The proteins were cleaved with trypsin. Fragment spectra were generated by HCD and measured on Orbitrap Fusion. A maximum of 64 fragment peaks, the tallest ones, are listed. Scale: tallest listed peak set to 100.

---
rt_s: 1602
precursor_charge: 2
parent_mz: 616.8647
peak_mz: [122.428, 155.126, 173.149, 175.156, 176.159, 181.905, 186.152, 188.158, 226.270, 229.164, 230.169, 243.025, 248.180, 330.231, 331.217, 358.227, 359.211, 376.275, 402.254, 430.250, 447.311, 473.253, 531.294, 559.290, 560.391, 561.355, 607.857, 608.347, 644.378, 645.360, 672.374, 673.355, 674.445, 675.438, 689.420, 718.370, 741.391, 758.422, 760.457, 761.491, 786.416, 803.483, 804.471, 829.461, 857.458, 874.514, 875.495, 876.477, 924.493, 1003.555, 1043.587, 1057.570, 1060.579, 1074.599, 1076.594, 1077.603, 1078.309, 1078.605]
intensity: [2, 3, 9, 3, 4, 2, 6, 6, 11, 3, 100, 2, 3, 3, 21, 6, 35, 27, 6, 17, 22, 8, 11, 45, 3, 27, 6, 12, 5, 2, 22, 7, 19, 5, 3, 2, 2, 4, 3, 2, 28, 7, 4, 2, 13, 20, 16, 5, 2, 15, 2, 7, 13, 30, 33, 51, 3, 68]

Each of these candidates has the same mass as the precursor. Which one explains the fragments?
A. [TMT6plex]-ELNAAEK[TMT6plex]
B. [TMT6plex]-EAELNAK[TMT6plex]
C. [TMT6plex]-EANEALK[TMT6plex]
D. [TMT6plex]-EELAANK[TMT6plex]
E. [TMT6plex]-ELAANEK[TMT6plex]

It's B: [TMT6plex]-EAELNAK[TMT6plex]. Matched fragment ions of the b and y series: 4 for A, 12 for B, 7 for C, 6 for D and 4 for E.

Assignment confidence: confident, 99%
Explained peaks: {"230.169": "cleaved tag", "331.217": "a1", "359.211": "b1", "376.275": "y1", "402.254": "a2", "430.250": "b2", "447.311": "y2", "531.294": "a3", "559.290": "b3", "561.355": "y3", "607.857": "prec-H2O++", "608.347": "prec-NH3++", "644.378": "a4", "672.374": "b4", "674.445": "y4", "758.422": "a5", "786.416": "b5", "803.483": "y5", "829.461": "a6", "857.458": "b6", "874.514": "y6"}